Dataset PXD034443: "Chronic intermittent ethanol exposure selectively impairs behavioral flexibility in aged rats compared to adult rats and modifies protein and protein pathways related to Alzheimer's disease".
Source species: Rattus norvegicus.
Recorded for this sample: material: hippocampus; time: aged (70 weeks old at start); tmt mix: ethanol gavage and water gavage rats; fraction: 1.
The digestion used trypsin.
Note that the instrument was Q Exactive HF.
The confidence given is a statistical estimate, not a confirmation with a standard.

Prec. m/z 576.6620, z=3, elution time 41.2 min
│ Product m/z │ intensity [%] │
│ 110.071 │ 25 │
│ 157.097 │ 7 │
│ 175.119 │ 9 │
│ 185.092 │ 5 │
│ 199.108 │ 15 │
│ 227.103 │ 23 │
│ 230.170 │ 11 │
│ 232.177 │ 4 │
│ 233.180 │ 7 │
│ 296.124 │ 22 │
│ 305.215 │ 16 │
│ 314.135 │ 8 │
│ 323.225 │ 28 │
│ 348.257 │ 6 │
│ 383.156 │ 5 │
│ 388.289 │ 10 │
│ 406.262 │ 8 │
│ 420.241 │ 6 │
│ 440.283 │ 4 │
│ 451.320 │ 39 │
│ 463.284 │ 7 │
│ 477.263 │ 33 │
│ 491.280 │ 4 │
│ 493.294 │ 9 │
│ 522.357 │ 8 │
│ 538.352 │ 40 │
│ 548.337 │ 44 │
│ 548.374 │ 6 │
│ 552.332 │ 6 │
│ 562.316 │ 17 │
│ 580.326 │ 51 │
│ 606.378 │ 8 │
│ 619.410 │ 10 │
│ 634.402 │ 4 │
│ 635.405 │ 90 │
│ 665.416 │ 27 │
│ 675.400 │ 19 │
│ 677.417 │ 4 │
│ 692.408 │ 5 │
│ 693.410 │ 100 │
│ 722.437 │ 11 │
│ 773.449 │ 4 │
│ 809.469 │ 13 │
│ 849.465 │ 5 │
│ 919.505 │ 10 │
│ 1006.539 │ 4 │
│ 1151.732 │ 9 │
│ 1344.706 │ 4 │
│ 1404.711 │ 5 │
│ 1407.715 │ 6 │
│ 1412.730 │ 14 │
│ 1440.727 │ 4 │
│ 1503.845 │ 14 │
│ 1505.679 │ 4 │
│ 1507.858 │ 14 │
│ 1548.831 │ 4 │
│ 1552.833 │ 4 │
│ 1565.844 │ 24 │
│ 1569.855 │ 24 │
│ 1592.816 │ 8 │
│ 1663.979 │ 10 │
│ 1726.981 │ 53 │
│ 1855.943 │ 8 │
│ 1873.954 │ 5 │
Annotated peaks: {"y1 +K[+304.2071]": 451.320, "y2 +S": 538.352, "y3 +P": 635.405, "y4 +S": 722.437, "y5 +S": 809.469, "b1 +[+304.2071]-T": 406.262, "b2 +S": 493.294, "b3 +S": 580.326, "b4 +L": 693.410, "b6 +PE": 919.505, "b7 +S": 1006.539, "b3-H2O": 562.316, "b4-H2O": 675.400, "a3": 552.332, "a4": 665.416, "internal-SP-CO": 157.097, "internal-SP": 185.092, "internal-PE-CO": 199.108, "internal-PE": 227.103, "internal-PES-H2O": 296.124, "internal-PES": 314.135, "cleaved tag": 305.215}
Plausible peptides:
* [+304.2071]-TSSLPESSPSK[+304.2071] (99%)
Modified residues: a TMTpro tag on the N-terminus and a TMTpro tag on K11 | Calculated mass: 1726.9598 Da | Error: +2.5 ppm | Share of listed intensity explained: 53% | Bond coverage: 9 of 10 | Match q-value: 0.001 | Species: Rattus norvegicus | Order taken from the database: P5-E6